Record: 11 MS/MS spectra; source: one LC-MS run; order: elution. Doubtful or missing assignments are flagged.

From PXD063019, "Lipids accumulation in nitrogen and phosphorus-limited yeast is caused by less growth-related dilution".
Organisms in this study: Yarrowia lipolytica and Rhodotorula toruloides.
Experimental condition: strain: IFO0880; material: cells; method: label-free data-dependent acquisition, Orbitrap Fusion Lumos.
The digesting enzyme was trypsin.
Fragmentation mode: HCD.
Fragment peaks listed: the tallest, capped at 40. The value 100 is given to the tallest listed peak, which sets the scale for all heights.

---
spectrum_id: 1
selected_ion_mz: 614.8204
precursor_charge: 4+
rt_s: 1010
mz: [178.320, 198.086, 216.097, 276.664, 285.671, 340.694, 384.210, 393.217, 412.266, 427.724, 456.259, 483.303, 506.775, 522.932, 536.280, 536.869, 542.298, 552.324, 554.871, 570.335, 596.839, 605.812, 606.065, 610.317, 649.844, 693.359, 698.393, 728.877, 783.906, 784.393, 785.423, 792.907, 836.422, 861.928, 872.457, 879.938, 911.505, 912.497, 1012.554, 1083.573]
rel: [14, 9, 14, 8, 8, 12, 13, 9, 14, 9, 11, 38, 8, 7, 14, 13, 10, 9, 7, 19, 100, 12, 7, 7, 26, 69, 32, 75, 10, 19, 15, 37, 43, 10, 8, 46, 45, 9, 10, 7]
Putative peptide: RALAASQSSQASSQATPSQQRPAK
ID confidence: 99%
Precursor error: -0.1 ppm
Residues whose order the peaks leave open: R1-A4, S13-Q14, P17-K24
Peak assignments:
| m/z | ion |
|---|---|
| 728.877 | y14++ |
| 693.359 | y13++ |
| 879.938 | y17++ |
| 911.505 | y8 |
| 836.422 | y16++ |
| 483.303 | b5 |
| 792.907 | y15++ |
| 698.393 | b7 |
| 649.844 | y12++ |
| 570.335 | b6 |
| 784.393 | y15-NH3++ |
| 785.423 | b8 |
| 536.280 | b11++ |
| 412.266 | b4 |
| 216.097 | int(SQ) |
| 384.210 | b8-H2O++ |
| 340.694 | b7-H2O++ |
| 456.259 | y8++ |
| 542.298 | y10++ |
| 1012.554 | y9 |
| 783.906 | y15-H2O++ |
| 427.724 | b9-H2O++ |
| 198.086 | int(SQ-H2O) |
| 552.324 | b6-H2O |
| 393.217 | b8++ |
| 276.664 | b6-H2O++ |
| 506.775 | y9++ |
| 872.457 | b9 |
| 285.671 | b6++ |
| 610.317 | precursor-H2O++++ |

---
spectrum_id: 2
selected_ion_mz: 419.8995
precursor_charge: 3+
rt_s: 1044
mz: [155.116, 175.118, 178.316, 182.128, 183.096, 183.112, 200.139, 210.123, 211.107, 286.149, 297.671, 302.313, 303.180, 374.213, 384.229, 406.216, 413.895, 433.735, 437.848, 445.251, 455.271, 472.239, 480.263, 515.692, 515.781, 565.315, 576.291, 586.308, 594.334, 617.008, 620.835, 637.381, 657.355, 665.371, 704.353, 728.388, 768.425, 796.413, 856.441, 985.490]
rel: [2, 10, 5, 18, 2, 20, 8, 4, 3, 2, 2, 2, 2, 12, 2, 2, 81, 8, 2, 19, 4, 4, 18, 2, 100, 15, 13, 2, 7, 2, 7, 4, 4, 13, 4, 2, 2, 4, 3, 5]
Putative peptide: no peptide assigned

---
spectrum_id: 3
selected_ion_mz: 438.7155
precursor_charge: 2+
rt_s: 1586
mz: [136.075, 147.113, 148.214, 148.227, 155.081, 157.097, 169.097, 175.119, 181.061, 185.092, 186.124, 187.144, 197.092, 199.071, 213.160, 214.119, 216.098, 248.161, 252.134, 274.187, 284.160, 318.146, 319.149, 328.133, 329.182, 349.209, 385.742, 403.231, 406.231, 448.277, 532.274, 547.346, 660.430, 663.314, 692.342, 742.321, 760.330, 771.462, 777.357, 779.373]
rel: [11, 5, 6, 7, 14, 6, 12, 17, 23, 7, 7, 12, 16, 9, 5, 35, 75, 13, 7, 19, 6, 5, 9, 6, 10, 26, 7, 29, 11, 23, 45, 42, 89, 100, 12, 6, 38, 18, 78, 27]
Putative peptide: VNMEEVR
ID confidence: 99%
Precursor error: -0.7 ppm
Residues whose order the peaks leave open: none
Peak assignments:
| m/z | ion |
|---|---|
| 663.314 | y5 |
| 777.357 | y6 |
| 532.274 | y4 |
| 760.330 | y6-NH3 |
| 214.119 | b2 |
| 403.231 | y3 |
| 274.187 | y2 |
| 175.119 | y1 |
| 197.092 | b2-NH3 |
| 186.124 | a2 |
| 328.133 | b3-NH3 |
Another precursor seems to contribute: SQIVVTTK (2+), giving y1 147.113, b2 216.098, y2 248.161, b3 329.182, y3 349.209, y4 448.277, y5 547.346, y6 660.430

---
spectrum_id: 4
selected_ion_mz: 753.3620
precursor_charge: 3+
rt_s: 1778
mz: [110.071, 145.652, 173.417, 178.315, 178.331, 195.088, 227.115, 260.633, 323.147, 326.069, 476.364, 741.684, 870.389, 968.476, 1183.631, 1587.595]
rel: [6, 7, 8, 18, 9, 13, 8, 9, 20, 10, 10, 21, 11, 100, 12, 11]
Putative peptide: GHQPVGETGQIRPDHEMVDR
ID confidence: 60%
Could also be: other (40%)
Peak assignments:
| m/z | ion |
|---|---|
| 968.476 | y17++ |
| 323.147 | b3 |
| 195.088 | b2 |
| 260.633 | y4++ |
| 110.071 | immonium H |

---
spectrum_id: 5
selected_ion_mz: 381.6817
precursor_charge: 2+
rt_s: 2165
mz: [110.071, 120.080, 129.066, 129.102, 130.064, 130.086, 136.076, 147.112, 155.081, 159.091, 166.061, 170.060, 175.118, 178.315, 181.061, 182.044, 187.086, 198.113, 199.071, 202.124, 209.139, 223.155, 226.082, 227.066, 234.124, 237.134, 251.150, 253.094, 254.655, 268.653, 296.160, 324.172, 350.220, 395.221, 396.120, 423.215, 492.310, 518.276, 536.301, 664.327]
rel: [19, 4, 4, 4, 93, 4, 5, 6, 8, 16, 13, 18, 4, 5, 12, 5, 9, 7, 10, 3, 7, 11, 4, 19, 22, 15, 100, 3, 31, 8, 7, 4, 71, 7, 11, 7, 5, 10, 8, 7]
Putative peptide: none found

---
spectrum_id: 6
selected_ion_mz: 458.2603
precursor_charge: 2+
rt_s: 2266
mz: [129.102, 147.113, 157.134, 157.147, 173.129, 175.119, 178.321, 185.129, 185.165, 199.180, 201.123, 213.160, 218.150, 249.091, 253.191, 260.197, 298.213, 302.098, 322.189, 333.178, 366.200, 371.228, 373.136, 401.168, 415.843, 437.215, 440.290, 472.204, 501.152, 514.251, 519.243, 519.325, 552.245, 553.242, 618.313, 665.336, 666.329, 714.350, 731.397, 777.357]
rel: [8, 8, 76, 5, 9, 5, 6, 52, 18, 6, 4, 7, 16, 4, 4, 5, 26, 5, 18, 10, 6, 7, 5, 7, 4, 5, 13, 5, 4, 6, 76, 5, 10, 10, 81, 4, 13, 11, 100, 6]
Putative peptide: ALLVGEDAK
ID confidence: 90%
Precursor error: -1.4 ppm
Residues whose order the peaks leave open: A1-L2, G5-E6
Peak assignments:
| m/z | ion |
|---|---|
| 731.397 | y7 |
| 618.313 | y6 |
| 519.243 | y5 |
| 157.134 | a2 |
| 185.129 | b2 |
| 298.213 | b3 |
| 185.165 | int(LV-CO) |
| 218.150 | y2 |
| 333.178 | y3 |
| 147.113 | y1 |
| 129.102 | y1-H2O |
| 213.160 | int(LV) |
| 401.168 | int(VGED) |
| 366.200 | y7++ |
| 373.136 | int(GEDA) |
| 302.098 | int(GED) |
| 201.123 | y2-NH3 |

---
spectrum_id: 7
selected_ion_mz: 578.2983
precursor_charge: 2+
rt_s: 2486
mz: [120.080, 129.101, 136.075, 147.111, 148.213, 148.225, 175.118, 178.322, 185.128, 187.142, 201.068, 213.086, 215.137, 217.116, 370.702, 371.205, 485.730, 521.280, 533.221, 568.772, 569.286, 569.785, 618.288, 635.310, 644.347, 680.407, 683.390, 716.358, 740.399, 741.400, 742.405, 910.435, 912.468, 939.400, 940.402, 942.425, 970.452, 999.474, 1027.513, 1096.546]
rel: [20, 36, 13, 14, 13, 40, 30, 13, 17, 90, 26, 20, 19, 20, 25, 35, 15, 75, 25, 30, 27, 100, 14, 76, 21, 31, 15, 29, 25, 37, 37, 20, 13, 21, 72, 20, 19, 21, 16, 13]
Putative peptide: RSYLDFQAR
ID confidence: 80%
Could also be: other (20%)
Peak assignments:
| m/z | ion |
|---|---|
| 569.785 | precursor-NH3++ |
| 635.310 | b5 |
| 521.280 | y4 |
| 175.118 | y1 |
| 569.286 | precursor-H2O++ |
| 999.474 | y8 |
| 120.080 | immonium F |
| 910.435 | b7 |
| 618.288 | b5-NH3 |
| 136.075 | immonium Y |

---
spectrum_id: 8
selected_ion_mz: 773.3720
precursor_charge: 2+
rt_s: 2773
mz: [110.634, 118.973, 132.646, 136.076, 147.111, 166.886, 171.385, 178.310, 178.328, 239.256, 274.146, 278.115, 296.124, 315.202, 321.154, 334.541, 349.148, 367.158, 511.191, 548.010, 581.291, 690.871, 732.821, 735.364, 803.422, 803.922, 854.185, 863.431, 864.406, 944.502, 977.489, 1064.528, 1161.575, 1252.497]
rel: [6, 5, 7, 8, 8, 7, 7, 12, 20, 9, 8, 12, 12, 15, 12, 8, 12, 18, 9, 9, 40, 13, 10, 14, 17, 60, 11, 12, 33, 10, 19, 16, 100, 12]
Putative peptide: EPSAPSIEIDSSASR
ID confidence: 90%
Precursor error: -1.5 ppm
Residues whose order the peaks leave open: E1-A4, I9-R15
Peak assignments:
| m/z | ion |
|---|---|
| 1161.575 | y11 |
| 581.291 | y11++ |
| 864.406 | y8 |
| 977.489 | y9 |
| 367.158 | b4-H2O |
| 1064.528 | y10 |
| 735.364 | y7 |
| 296.124 | b3-H2O |

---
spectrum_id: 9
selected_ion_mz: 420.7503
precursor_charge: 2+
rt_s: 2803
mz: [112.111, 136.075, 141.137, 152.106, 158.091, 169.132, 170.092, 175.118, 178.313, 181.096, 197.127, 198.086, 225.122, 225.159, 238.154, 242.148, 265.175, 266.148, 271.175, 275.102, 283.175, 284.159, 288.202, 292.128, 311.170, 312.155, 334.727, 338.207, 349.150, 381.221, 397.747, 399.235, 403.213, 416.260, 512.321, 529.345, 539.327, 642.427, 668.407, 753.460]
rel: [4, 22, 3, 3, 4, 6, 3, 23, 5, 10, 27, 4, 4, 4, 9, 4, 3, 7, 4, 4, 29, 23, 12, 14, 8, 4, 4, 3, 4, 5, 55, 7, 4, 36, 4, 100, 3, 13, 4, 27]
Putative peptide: DPVIGALR
ID confidence: 60%
Could also be: other (40%)
Peak assignments:
| m/z | ion |
|---|---|
| 529.345 | y5 |
| 416.260 | y4 |
| 197.127 | int(PV) |
| 175.118 | y1 |
| 284.159 | a3 |
| 288.202 | y2 |
| 399.235 | y4-NH3 |
| 169.132 | int(PV-CO) |
| 512.321 | y5-NH3 |
| 242.148 | int(IGA) |
| 312.155 | b3 |
| 158.091 | y1-NH3 |
| 271.175 | y2-NH3 |
| 265.175 | y5++ |

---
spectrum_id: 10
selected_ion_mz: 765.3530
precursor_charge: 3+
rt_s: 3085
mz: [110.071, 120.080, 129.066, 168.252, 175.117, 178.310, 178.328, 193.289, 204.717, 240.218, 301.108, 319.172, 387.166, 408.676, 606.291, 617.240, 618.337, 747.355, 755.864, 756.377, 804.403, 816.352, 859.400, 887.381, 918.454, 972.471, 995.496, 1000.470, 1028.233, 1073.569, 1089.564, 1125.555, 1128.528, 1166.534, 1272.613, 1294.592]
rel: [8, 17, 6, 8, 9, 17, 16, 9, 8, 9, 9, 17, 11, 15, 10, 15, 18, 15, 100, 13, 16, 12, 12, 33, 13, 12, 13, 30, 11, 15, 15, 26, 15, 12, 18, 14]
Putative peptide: DRTDAEQAIQTM(ox)NGEWLGSR
ID confidence: 90%
Precursor error: -0.9 ppm
Residues whose order the peaks leave open: D1-Q7, T11-M12, G14-E15, W16-L17, G18-S19
Peak assignments:
| m/z | ion |
|---|---|
| 887.381 | b8 |
| 1000.470 | b9 |
| 618.337 | y5 |
| 319.172 | y3 |
| 804.403 | y7 |
| 408.676 | b7++ |
| 1128.528 | b10 |
| 1294.592 | y11 |
| 918.454 | y8 |
| 859.400 | y15-H2O++ |
| 1166.534 | y10 |
| 972.471 | a9 |
| 816.352 | b7 |
| 606.291 | b11-H2O++ |
| 175.117 | y1 |

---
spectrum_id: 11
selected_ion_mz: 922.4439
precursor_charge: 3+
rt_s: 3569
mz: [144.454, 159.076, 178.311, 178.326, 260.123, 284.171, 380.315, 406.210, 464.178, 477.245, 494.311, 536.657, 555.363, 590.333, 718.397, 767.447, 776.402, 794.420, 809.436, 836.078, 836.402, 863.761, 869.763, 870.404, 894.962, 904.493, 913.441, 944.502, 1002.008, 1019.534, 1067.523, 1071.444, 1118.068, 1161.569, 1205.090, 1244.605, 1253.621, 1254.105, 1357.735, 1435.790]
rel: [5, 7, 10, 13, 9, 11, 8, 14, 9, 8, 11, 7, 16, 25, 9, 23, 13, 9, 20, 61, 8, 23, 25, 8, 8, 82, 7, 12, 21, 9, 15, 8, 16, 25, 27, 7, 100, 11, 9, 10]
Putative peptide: not identified